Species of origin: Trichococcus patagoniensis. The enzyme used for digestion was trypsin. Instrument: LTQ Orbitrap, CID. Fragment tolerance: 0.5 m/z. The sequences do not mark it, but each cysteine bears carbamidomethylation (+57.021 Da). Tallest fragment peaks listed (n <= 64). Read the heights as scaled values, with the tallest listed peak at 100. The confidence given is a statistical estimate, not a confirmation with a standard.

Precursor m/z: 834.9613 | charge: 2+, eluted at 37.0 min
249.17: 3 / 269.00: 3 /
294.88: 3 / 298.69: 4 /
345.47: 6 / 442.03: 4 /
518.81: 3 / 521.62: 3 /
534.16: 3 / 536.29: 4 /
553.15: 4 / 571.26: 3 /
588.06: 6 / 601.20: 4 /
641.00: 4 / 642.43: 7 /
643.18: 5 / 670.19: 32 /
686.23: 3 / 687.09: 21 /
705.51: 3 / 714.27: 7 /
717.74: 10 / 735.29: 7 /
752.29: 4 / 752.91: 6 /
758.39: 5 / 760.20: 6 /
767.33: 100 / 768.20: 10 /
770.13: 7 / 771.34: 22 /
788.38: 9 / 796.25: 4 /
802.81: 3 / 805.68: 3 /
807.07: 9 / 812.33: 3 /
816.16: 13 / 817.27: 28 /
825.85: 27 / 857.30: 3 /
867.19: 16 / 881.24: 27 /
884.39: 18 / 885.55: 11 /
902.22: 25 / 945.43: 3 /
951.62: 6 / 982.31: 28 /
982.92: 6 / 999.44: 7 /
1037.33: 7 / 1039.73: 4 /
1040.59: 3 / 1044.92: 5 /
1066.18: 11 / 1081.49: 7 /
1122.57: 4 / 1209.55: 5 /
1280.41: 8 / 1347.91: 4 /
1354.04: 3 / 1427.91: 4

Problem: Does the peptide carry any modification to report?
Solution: No reportable modification.

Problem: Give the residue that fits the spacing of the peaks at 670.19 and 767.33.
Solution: A difference of 97.14 is observed; it matches proline (P), residue mass 97.05.

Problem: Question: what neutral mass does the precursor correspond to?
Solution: By the relation M = (m/z − 1.00728) × 2, M is 1667.908 Da.

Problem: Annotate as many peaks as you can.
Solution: y6 (670.19); y7 +P (767.33); y8 +N (881.24); y9 +T (982.31); y10 +V (1081.49); y12 +AQ (1280.41); y13++ +F (714.27); b5 (588.06); b6 +V (687.09); b7 +T (788.38); b8 +N (902.22); b9 +P (999.44); b5-NH3 (571.26); b7-H2O (770.13); b8-H2O (884.39); a7 (760.20); b7-NH3 or y14++ (771.34); precursor-H2O++ (825.85); y7 isotope (768.20); b8-H2O isotope (885.55)

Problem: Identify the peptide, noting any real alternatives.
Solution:
- QLFAQVTNPPIDGIR - very high

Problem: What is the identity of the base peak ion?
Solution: m/z 767.33 represents y7, namely the last 7 residues (PPIDGIR), charge 1+.

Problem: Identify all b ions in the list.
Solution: b5, b6, b7, b8 and b9.